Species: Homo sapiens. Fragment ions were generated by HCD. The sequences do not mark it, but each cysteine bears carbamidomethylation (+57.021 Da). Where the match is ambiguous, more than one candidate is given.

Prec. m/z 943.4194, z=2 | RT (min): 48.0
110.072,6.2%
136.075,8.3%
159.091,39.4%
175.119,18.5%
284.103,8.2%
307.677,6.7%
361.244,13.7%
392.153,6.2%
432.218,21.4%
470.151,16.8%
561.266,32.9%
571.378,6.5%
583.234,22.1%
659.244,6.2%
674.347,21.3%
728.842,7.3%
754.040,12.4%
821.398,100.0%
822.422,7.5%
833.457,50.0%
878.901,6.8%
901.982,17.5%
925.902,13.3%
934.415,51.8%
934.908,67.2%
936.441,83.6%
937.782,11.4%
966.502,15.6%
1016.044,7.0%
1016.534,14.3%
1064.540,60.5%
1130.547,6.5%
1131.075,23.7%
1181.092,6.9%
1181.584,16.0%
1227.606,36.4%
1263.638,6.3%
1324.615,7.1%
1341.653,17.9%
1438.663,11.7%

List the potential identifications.
EDWNNYKDFLEQER (0.99)

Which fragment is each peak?
y1 175.119; y3 432.218; y4 561.266; y5 674.347; y7 936.441; y8 1064.540; y9 1227.606; y10 1341.653; y12++ 821.398; y13++ 878.901; b5 659.244; y10-NH3 1324.615; y11-NH3 1438.663; precursor-H2O++ 934.415; precursor-NH3++ 934.908; immonium Y 136.075; immonium W 159.091

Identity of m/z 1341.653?
Identity of m/z 1341.653: y10 - the last 10 residues (NYKDFLEQER), charge 1+.

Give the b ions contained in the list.
b5.

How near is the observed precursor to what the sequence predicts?
The theoretical m/z is 943.4212, which gives an error of -1.9 ppm.